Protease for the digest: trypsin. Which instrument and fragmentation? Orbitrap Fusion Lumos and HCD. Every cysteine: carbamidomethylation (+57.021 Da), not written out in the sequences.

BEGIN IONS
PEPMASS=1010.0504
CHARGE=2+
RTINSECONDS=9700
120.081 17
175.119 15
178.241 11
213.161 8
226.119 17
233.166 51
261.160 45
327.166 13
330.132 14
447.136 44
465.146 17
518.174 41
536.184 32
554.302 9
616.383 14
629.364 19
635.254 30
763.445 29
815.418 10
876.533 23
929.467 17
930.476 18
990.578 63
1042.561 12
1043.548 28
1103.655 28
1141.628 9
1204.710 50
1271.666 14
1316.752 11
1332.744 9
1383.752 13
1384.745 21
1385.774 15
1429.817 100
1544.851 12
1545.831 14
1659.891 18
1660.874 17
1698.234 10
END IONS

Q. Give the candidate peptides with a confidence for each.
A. {"FLVDDPQTINIFNTIIR": "99%"}

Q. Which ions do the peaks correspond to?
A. 120.081 is imm(F) | 175.119 is y1+ | 213.161 is int LV | 226.119 is int PQ | 233.166 is a2+ | 261.160 is b2+ | 327.166 is int PQT | 330.132 is int VDD | 616.383 is y5+ | 763.445 is y6+ | 876.533 is y7+ | 990.578 is y8+ | 1103.655 is y9+ | 1204.710 is y10+ | 1429.817 is y12+ | 1544.851 is y13+ | 1659.891 is y14+

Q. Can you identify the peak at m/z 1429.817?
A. The ion y12+ gives the peak at m/z 1429.817; it corresponds to the last 12 residues (PQTINIFNTIIR), charge 1+.

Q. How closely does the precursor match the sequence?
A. Since the calculated m/z is 1010.0491, the error works out to +1.3 ppm.